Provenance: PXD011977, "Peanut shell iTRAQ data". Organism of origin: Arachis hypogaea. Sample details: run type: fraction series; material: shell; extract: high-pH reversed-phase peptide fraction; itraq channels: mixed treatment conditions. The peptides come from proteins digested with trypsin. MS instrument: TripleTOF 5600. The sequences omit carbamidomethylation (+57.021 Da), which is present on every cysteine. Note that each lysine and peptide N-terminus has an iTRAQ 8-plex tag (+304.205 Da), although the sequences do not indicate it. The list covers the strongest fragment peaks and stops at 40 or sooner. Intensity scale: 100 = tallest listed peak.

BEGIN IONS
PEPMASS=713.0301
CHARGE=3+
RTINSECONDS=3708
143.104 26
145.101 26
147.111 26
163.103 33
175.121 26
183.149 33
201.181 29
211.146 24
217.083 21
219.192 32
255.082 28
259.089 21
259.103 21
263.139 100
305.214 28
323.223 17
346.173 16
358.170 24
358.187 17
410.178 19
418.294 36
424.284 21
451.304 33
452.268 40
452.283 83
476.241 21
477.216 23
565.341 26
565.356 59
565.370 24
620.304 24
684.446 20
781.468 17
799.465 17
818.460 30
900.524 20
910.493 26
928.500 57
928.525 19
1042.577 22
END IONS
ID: FIFSEISQNFPIM(+15.99)PF
Confidence: 95%
Other possibilities: nothing close
Modifications: oxidation on M13
Molecular formula: C96[13C]7H149N20[15N]O26S
Calculated mass: 2136.0909 Da
Error: -10.5 ppm
Explained intensity: 37%
Bond coverage: 7 of 14
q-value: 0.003
Source protein: ERBB-3 BINDING PROTEIN 1 (Ahy_A02g006661, A0A445AKL9)
Residues: 261-275
Species: Arachis hypogaea
Observed mass: 2136.068 Da
Termini: one end was not made by the enzyme
Residues the ladder does not order: F3-S4, I6-F10, P11-I12, P14-F15
Assigned peaks: [(263.139, "y2"), (305.214, "intact tag"), (410.178, "y3"), (424.284, "a1"), (452.283, "b1"), (565.370, "b2"), (620.304, "y5"), (684.446, "a3"), (781.468, "b4-H2O"), (799.465, "b4"), (910.493, "b5-H2O"), (928.500, "b5")]